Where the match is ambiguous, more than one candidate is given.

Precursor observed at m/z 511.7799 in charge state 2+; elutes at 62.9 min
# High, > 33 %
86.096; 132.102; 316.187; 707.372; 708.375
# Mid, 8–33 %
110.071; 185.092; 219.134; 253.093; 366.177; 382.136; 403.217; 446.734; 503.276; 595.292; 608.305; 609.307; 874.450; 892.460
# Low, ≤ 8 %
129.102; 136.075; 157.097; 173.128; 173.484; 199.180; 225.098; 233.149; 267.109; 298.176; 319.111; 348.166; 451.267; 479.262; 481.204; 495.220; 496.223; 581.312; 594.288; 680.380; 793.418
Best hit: ILDHEVPSL, 99%
Modified residues: none
Formula: C46H75N11O15
Matched intensity: 55%
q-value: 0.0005
Protein's organism: Homo sapiens
Residues the ladder does not order: I1-H4
Peaks accounted for:
86.10: Imm-L/I
110.07: Imm-H
132.10: y1
157.10: internal-PS-CO
185.09: internal-PS
199.18: a2
219.13: y2
225.10: internal-DH-CO
253.09: internal-DH
267.11: internal-HE
298.18: y3-H2O
316.19: y3
366.18: internal-LDH
382.14: internal-DHE
451.27: a4
479.26: b4
481.20: internal-DHEV
495.22: internal-LDHE
608.31: b5
707.37: b6

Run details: Source organism: Homo sapiens. Recorded for this sample: run type: fraction series; strain: SK-N-MC expressing HLA-A*02:01; material: cells; health: Ewing sarcoma; treatment: interferon gamma; dose: 100 IU/mL; time: 24 h; extract: HLA class I peptides (bb7.2 immunoprecipitation); fraction: 10. The peptides were measured without protease digestion. Fragment spectra were generated by HCD and measured on Orbitrap Fusion.